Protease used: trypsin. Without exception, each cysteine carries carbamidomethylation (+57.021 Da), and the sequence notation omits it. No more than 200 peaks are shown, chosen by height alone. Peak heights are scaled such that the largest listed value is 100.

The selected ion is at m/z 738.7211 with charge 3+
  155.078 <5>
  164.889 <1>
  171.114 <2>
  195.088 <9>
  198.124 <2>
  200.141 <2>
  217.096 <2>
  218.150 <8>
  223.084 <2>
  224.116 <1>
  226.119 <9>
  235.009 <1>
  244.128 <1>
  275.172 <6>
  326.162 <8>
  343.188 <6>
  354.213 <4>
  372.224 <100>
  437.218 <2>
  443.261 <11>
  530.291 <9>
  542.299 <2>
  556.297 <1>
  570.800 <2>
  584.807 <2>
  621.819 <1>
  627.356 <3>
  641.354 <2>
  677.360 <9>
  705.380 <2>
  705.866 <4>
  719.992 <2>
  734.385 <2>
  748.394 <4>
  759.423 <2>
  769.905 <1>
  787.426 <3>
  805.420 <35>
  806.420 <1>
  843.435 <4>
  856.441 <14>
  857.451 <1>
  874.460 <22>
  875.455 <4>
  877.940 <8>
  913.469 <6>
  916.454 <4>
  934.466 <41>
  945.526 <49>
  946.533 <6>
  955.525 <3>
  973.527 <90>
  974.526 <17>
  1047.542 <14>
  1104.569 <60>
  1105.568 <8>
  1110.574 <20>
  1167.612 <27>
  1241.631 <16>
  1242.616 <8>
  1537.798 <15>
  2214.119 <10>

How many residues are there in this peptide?
A total of 21 residues.

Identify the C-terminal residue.
Lysine, i.e. K.

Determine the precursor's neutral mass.
From (m/z − 1.00728) × 3 we get 2213.141 Da.

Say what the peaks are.
171.114 is internal-GI; 195.088 is internal-HG; 200.141 is y2-H2O; 218.150 is y2; 226.119 is internal-APG; 275.172 is y3; 326.162 is b2-NH3; 343.188 is b2; 354.213 is y4-H2O; 372.224 is y4; 437.218 is internal-HGIE; 443.261 is y5; 530.291 is y6; 677.360 is y7; 705.380 is b12^2+; 705.866 is y15-NH3^2+; 748.394 is y8; 787.426 is b6; 805.420 is y9; 806.420 is y9 isotope; 856.441 is b7-H2O; 857.451 is b7-H2O isotope; 874.460 is b7; 877.940 is b16-NH3^2+; 913.469 is b17-NH3^2+; 916.454 is y10-H2O; 934.466 is y10; 945.526 is a8; 946.533 is a8 isotope; 955.525 is b8-H2O; 973.527 is b8; 974.526 is b8 isotope; 1047.542 is y11; 1104.569 is y12; 1105.568 is y12 isotope; 1110.574 is b9; 1167.612 is b10; 1241.631 is y13; 1537.798 is b14

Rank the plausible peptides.
WRFPSLSVHGIEGAFSAPGAK (firm)

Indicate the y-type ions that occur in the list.
y2, y3, y4, y5, y6, y7, y8, y9, y10, y11, y12 and y13.

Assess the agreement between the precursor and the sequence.
The computed m/z is 738.7200; the error is therefore +1.5 ppm.